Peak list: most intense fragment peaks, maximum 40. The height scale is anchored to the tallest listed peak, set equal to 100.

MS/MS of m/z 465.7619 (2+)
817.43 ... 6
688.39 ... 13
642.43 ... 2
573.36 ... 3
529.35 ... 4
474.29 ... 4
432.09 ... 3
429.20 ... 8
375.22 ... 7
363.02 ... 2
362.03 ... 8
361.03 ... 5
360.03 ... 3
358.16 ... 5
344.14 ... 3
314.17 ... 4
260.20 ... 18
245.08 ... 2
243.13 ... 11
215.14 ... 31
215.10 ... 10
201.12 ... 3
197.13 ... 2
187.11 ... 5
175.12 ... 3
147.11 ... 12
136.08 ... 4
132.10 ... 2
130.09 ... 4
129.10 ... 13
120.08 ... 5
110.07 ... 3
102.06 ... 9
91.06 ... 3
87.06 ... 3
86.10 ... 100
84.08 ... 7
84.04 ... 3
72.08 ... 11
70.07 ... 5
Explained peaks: 147.11: y1 +K; 260.20: y2 +I; 375.22: y3 +D; 474.29: y4 +V; 573.36: y5 +V; 688.39: y6 +D; 817.43: y7 +E; 243.13: b2 +LE; 358.16: b3 +D; 129.10: y1-H2O; 130.09: y1-NH3; 215.14: a2; 187.11: int DV-CO; 215.10: int DV; 245.08: int ED; 314.17: int DVV; 344.14: int EDV; 429.20: int DVVD; 72.08: imm V; 84.04: imm E-H2O; 84.08: imm K-NH3; 86.10: imm L/I; 102.06: imm E
Possible peptides:
#1 LEDVVDIK (0.99)
Molecular formula: C41H71N9O15; Calculated monoisotopic mass: 929.5070 Da; Share of listed intensity explained: 83%; Backbone bonds with an ion: 7 of 7; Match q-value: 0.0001; Protein match: Acetolactate synthase small subunit (ilvN, C7GFH2); Residues: 68-75

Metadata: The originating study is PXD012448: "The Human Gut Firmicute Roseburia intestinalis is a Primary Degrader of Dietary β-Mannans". Species sampled: Roseburia intestinalis L1-82. The study asks how the gut Firmicute Roseburia intestinalis degrades dietary β-mannans. Cultures grown on YCFA with glucose or acetylated galactoglucomannan (AcGGM) as sole carbon source were compared by label-free proteomics of gel-fractionated proteins. The sample: strain: L1-82; genome: PRJNA30005; medium: YCFA with 0.5% glucose; time: mid-exponential phase. Proteins were cut into peptides with trypsin. MS instrument: Q Exactive | fragmentation: HCD.